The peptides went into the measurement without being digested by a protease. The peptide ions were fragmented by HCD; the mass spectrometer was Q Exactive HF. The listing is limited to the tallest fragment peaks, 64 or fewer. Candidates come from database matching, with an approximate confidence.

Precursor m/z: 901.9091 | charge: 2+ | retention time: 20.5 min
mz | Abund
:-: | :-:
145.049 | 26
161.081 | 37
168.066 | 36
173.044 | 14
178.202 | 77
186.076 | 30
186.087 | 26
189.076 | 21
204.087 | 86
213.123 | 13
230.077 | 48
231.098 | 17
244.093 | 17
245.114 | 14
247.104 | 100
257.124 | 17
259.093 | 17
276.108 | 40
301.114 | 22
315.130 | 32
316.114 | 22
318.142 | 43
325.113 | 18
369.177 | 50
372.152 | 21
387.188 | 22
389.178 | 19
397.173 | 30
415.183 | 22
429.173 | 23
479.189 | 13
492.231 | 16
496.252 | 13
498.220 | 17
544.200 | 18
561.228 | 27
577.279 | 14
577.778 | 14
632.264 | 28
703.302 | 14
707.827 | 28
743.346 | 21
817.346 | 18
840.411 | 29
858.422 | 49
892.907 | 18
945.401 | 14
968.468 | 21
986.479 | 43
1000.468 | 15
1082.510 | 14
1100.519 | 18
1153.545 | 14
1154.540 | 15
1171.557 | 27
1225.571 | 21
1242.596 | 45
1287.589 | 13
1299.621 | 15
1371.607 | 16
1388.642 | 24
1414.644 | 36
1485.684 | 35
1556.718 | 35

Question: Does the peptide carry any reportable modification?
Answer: Modifications to report: none.

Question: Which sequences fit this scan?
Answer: EEGVTDKVQNAAGDAANN (99%)

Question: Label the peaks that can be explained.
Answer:
247.104 y2
318.142 y3
389.178 y4
561.228 y6
632.264 y7
703.302 y8
817.346 y9
945.401 y10
1287.589 y13
1388.642 y14
259.093 b2
316.114 b3
415.183 b4
858.422 b8
986.479 b9
1100.519 b10
1171.557 b11
1242.596 b12
1299.621 b13
1414.644 b14
707.827 b14(2+)
1485.684 b15
743.346 b15(2+)
1556.718 b16
230.077 y2-NH3
301.114 y3-NH3
372.152 y4-NH3
544.200 y6-NH3
1371.607 y14-NH3
397.173 b4-H2O
498.220 b5-H2O
840.411 b8-H2O
968.468 b9-H2O
1082.510 b10-H2O
1153.545 b11-H2O
1154.540 b11-NH3
577.279 b11-H2O(2+)
1225.571 b12-NH3
231.098 a2
387.188 a4
892.907 p-H2O(2+)
186.087 internal NA
244.093 internal AGD
257.124 internal NAA
315.130 internal AAGD
577.778 b11-H2O(2+) isotope

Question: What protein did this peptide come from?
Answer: Uncharacterized protein (LOC112279818, A9S7Z5), residues 67 to 84.

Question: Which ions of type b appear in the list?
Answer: b2, b3, b4, b8, b9, b10, b11, b12, b13, b14, b15 and b16.

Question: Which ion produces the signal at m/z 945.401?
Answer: For m/z 945.401, the assignment is y10: the last 10 residues (QNAAGDAANN), charge 1+.

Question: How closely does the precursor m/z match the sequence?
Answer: A theoretical m/z of 901.9112 puts the error at -2.3 ppm.